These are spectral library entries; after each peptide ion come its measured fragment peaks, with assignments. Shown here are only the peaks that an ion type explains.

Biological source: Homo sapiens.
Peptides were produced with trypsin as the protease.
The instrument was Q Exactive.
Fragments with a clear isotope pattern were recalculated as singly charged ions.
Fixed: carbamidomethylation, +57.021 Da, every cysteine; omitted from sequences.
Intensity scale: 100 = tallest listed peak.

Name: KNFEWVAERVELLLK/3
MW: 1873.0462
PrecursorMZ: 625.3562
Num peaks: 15
535.834 1 y9^2
705.332 2 b5
742.882 1 b12-17^2
751.392 4 b12^2
864.488 2 b14^2
1169.728 1 y10
1355.803 3 y11
1388.700 5 b11
1484.842 4 y12
1597.843 2 b13-17
1614.853 9 b13
1631.915 8 y13
1728.942 3 y14-17
1745.956 10 y14
1874.051 100 parent
Certainty: firm, 99%

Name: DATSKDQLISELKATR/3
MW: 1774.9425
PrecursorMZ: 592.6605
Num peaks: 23
270.108 1 b3-18
294.695 2 y5^2
347.202 4 y3
357.179 1 DQL internal
475.296 5 y4
588.381 9 y5
618.278 1 b6
717.424 2 y6
718.341 2 a7
746.331 8 b7
786.442 1 y7-18
804.456 24 y7
859.411 7 b8
917.542 3 y8
1041.516 2 b10-18
1158.680 1 y10
1273.714 3 y11
1401.806 5 y12
1488.840 6 y13
1571.870 2 y14-18
1589.883 7 y14
1660.918 4 y15
1775.956 100 parent
Certainty: firm, 99%